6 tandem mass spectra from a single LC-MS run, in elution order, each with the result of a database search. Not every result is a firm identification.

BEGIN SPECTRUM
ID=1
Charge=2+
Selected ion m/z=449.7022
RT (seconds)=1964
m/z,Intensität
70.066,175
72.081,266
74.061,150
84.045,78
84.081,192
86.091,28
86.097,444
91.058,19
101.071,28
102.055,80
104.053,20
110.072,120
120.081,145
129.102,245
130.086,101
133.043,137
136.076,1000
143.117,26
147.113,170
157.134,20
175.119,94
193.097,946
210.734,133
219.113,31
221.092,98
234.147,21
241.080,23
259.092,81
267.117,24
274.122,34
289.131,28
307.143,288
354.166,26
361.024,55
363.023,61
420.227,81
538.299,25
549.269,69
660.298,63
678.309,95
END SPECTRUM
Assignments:
| m/z | ion |
|---|---|
| 84.045 | E-18 immonium |
| 84.081 | K-17 immonium |
| 86.097 | L/I immonium |
| 102.055 | E immonium |
| 129.102 | y1-18 |
| 130.086 | y1-17 |
| 133.043 | C(cam) immonium |
| 136.076 | Y immonium |
| 147.113 | y1 |
| 193.097 | a2 |
| 221.092 | b2 |
| 241.080 | int. EE-18 |
| 259.092 | int. EE |
| 274.122 | int. LC[Carbamidomethyl] |
| 289.131 | y2-18 |
| 307.143 | y2 |
| 420.227 | y3 |
| 549.269 | y4 |
| 660.298 | y5-18 |
| 678.309 | y5 |
Best match: GYEELC[Carbamidomethyl]K
Match confidence: 0.95
Mass error: -0.4 ppm | Cleavages seen: 5 of 6

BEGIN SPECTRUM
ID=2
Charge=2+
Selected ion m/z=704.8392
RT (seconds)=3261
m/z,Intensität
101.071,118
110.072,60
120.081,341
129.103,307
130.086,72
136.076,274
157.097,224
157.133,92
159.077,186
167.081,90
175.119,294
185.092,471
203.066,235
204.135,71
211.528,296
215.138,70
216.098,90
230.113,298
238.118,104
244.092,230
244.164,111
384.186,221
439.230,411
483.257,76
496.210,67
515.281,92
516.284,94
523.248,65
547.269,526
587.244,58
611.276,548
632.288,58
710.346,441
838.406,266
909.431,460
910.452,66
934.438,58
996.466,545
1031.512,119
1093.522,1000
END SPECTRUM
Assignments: -
Best match: unassigned

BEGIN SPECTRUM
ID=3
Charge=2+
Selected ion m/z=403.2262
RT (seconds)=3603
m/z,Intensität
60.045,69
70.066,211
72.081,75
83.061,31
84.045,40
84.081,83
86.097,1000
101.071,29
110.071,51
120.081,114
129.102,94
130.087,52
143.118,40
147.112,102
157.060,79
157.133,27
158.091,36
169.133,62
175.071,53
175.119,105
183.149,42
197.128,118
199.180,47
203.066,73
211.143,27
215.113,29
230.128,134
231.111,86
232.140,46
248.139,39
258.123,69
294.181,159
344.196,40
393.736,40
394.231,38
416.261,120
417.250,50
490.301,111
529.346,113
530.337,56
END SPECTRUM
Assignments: -
Best match: no peptide assigned

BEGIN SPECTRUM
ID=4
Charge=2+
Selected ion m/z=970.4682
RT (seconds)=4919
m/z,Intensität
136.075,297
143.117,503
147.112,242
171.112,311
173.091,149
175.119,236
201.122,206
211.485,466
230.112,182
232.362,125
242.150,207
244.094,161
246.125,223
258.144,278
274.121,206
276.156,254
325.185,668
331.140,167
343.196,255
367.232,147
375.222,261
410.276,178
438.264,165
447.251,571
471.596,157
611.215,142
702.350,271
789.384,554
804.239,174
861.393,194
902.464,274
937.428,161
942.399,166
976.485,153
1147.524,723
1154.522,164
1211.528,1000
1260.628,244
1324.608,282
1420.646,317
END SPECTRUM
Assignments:
| m/z | ion |
|---|---|
| 143.117 | a2 |
| 147.112 | y1 |
| 171.112 | b2 |
| 173.091 | int. AT |
| 242.150 | b3 |
| 246.125 | int. LC[Carbamidomethyl]-28 |
| 258.144 | y2-18 |
| 274.121 | int. LC[Carbamidomethyl] |
| 276.156 | y2 |
| 325.185 | b4-18 |
| 331.140 | int. C[Carbamidomethyl]IG |
| 343.196 | b4 |
| 375.222 | y3 |
| 438.264 | b5-18 |
| 976.485 | y9-64 |
| 1147.524 | y12-64 |
| 1154.522 | y11 |
| 1211.528 | y12 |
| 1260.628 | y13-64 |
| 1324.608 | y13 |
| 1420.646 | y14-64 |
Best match: GLATLC[Carbamidomethyl]IGGGM[Oxidation]GC[Carbamidomethyl]STIVEK
Match confidence: 0.99
Mass error: +0.3 ppm | Cleavages seen: 9 of 18

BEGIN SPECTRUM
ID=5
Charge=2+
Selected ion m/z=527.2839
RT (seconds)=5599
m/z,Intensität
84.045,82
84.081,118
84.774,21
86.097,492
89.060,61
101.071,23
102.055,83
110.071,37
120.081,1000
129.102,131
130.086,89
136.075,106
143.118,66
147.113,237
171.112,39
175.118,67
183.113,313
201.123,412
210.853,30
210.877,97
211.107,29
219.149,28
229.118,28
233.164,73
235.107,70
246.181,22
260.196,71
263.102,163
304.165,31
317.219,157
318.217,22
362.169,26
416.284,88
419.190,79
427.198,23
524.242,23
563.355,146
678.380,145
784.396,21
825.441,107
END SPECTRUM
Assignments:
| m/z | ion |
|---|---|
| 84.045 | E-18 immonium |
| 84.081 | K-17 immonium |
| 86.097 | L/I immonium |
| 102.055 | a1 |
| 120.081 | F immonium |
| 129.102 | y1-18 |
| 130.086 | y1-17 |
| 143.118 | int. GI-28 |
| 147.113 | y1 |
| 171.112 | int. GI |
| 201.123 | a2 |
| 211.107 | b2-18 |
| 229.118 | b2 |
| 235.107 | int. FD-28 |
| 260.196 | y2 |
| 263.102 | int. FD |
| 304.165 | int. FVG |
| 317.219 | y3 |
| 318.217 | y3+i |
| 362.169 | int. VFD |
| 416.284 | y4 |
| 419.190 | int. DFVG |
| 563.355 | y5 |
| 678.380 | y6 |
| 825.441 | y7 |
Best match: EVFDFVGIK
Match confidence: 0.98
Mass error: -0.9 ppm | Cleavages seen: 7 of 8

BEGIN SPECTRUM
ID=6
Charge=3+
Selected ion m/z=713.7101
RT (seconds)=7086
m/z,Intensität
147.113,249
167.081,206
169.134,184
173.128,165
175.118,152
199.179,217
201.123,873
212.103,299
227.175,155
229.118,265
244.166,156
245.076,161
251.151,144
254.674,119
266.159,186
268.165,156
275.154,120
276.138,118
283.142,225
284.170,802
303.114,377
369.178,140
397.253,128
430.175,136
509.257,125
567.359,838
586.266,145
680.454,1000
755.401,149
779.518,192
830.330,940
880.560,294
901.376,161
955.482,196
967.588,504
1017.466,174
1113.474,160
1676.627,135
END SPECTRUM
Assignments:
| m/z | ion |
|---|---|
| 147.113 | y1 |
| 173.128 | int. LS-28 |
| 199.179 | int. LL-28 |
| 201.123 | int. LS |
| 212.103 | b3-18 |
| 227.175 | int. LL |
| 229.118 | int. VE |
| 245.076 | int. ED |
| 251.151 | int. LH |
| 266.159 | y2-18 |
| 283.142 | int. PGQ |
| 284.170 | y2 |
| 397.253 | y3 |
| 430.175 | int. PGQM[Oxidation] |
| 567.359 | y5 |
| 586.266 | int. PGQM[Oxidation]GV |
| 680.454 | y6 |
| 779.518 | y7 |
| 880.560 | y8 |
| 967.588 | y9 |
Best match: ASAPGQM[Oxidation]GVEDLSTVLGLLHK
Match confidence: 0.90
Mass error: +2.0 ppm | Cleavages seen: 8 of 20

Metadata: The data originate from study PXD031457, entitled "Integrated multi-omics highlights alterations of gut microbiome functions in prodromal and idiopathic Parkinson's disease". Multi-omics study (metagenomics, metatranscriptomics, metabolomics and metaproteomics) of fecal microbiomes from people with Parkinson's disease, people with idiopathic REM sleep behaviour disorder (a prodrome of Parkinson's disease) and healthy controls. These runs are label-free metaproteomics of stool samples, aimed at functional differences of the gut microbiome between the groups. Experimental condition: organism: human gut metagenome; material: feces. Digestion enzyme: trypsin. Instrument: Q Exactive HF.